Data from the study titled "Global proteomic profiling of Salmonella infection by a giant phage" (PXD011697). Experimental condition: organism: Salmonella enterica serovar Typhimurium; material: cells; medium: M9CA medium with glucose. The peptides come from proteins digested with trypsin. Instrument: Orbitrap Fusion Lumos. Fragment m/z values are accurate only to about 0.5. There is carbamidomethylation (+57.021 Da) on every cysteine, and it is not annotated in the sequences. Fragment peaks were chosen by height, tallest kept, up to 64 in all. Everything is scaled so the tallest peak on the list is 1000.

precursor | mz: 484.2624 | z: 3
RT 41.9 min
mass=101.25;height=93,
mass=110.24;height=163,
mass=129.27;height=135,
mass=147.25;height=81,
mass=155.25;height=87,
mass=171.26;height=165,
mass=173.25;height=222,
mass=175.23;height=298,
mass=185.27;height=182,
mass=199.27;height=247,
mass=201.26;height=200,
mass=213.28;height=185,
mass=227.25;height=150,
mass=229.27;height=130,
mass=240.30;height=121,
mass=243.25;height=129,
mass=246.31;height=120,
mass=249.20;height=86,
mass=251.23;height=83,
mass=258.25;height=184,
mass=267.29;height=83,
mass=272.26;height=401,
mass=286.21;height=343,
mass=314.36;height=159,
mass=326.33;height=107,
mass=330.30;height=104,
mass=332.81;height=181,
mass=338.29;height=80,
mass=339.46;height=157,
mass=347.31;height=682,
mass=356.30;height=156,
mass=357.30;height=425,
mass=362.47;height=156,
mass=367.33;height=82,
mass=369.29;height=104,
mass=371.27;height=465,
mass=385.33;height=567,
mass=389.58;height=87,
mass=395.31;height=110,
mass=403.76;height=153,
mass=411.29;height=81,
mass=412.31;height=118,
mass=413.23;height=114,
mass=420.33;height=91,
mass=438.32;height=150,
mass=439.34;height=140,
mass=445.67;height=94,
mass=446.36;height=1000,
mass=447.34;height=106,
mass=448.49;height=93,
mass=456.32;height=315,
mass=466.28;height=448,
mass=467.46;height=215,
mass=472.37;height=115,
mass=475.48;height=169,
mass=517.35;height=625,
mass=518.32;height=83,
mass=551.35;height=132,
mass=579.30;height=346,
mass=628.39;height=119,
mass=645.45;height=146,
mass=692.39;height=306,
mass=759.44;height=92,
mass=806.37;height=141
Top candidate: AEQHLINQAISAR 50%; alternatively AEQHLINQAVTAR 40%
Another sequence also explains some of the peaks.
Measured neutral mass: 1449.765 Da
Annotated peaks (top candidate): {"446.36": "y4+", "517.35": "y5+", "466.28": "b4+", "579.30": "b5+", "692.39": "b6+", "175.23": "y1+", "110.24": "imm. H", "403.76": "b7++", "645.45": "y6+", "806.37": "b7+", "246.31": "y2+", "447.34": "y4+ 13C", "759.44": "y7+", "518.32": "y5+ 13C"}